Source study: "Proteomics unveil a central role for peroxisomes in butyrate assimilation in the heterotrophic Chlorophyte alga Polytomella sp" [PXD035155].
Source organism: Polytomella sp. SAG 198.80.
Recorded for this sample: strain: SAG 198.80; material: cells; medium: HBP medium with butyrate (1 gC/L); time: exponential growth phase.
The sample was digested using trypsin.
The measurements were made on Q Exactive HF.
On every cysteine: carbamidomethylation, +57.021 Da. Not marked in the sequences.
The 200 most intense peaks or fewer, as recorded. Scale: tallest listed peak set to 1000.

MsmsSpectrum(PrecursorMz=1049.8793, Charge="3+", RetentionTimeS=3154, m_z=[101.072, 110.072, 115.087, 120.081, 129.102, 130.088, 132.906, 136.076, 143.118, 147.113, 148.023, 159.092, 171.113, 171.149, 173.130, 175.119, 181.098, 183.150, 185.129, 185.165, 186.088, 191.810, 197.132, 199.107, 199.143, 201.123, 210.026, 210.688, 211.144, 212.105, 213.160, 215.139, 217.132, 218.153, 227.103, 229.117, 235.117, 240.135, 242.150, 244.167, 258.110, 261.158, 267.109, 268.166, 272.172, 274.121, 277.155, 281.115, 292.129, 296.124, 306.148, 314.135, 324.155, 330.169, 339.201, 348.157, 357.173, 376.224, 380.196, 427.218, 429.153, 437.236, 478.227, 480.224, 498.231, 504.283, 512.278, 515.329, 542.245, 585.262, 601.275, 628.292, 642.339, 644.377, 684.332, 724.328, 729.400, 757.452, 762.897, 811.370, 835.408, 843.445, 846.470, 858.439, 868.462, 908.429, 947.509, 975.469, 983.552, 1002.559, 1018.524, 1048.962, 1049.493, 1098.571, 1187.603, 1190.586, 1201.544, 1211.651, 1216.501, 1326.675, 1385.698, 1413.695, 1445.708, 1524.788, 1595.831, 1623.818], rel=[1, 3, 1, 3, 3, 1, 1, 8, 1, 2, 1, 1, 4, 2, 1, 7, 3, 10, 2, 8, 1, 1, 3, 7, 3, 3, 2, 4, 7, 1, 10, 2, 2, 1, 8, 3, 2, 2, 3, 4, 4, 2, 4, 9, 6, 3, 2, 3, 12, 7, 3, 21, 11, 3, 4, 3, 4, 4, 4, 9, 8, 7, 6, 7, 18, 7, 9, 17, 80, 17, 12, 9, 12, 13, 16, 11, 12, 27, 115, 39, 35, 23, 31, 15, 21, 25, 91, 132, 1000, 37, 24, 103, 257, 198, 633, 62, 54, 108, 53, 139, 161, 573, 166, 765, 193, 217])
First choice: VIYQVSREPDPEPLPTDLDPEIENLIR (strong)
PTMs: none | Elemental formula: C140H223N35O47 | Share of listed intensity explained: 77% | Bond coverage: 15 of 26 | Protein: GMP phosphodiesterase delta subunit domain-containing protein (PPAR00522_LOCUS244, A0A7S0UIK8) | Location: 50-76 | Neutral mass: 3146.616 Da | Residues the ladder does not order: V1-I2, V5-R7, E8-D10, P11-E12, P13-L14, P15-T16, P20-E21, N24-I26
Fragment annotation: 101.072 (Imm-Q), 136.076 (Imm-Y), 171.113 (internal PT-CO), 175.119 (y1), 181.098 (internal PT-H2O), 183.150 (internal PL-CO), 185.165 (a2), 199.107 (internal PT), 201.123 (internal DL-CO), 211.144 (internal PL), 213.160 (b2), 227.103 (internal EP), 229.117 (internal DL), 277.155 (internal IY), 292.129 (internal YQ), 296.124 (internal PTD-H2O), 314.135 (internal PTD), 324.155 (internal PEP), 357.173 (internal IEN), 376.224 (b3), 427.218 (internal LPTD), 437.236 (internal PEPL), 478.227 (internal YQVS), 498.231 (internal REPD), 504.283 (b4), 515.329 (y4), 542.245 (internal PTDLD), 644.377 (y5), 757.452 (y6), 762.897 (y13++), 846.470 (b7), 983.552 (y8), 1098.571 (y9), 1187.603 (b10), 1211.651 (y10), 1326.675 (y11), 1385.698 (a12), 1413.695 (b12), 1524.788 (y13), 1595.831 (a14), 1623.818 (b14)